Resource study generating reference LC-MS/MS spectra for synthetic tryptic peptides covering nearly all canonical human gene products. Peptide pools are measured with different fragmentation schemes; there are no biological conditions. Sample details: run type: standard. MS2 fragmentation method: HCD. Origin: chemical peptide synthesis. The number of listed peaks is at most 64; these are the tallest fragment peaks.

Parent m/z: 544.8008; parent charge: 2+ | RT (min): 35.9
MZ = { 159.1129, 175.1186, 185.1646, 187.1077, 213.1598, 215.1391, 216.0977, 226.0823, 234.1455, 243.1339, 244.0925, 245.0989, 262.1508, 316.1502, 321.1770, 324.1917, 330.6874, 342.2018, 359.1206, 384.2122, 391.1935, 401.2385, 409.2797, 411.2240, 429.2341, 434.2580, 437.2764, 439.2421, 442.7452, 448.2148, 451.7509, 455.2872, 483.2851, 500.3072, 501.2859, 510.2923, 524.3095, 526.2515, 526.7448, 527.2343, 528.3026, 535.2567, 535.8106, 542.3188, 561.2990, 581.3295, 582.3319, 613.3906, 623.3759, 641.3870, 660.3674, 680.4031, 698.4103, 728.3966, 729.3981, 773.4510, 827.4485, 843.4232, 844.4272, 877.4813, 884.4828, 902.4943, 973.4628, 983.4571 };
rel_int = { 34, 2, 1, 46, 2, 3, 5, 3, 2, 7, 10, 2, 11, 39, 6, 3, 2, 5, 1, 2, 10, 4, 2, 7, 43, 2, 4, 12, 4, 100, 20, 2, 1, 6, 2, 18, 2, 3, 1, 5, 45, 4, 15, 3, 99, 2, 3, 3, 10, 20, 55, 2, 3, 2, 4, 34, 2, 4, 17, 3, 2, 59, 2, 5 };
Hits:
* SVELVLGESR 0.99
Modifications: none
Chemical formula: C46H81N13O17
Calculated mass: 1087.5873 Da
Matched intensity: 85%
Order not shown by the fragments: none
Identified fragments:
175.1186 y1
262.1508 y2
391.1935 y3
448.2148 y4
561.2990 y5
660.3674 y6
330.6874 y6++
773.4510 y7
902.4943 y8
451.7509 y8++
501.2859 y9++
187.1077 b2
316.1502 b3
429.2341 b4
528.3026 b5
641.3870 b6
698.4103 b7
827.4485 b8
884.4828 y8-H2O
442.7452 y8-H2O++
411.2240 b4-H2O
510.2923 b5-H2O
623.3759 b6-H2O
680.4031 b7-H2O
159.1129 a2
401.2385 a4
500.3072 a5
613.3906 a6
185.1646 int LV-CO
213.1598 int LV
215.1391 int EL-CO
243.1339 int EL
324.1917 int VEL-H2O
342.2018 int VEL
455.2872 int ELVL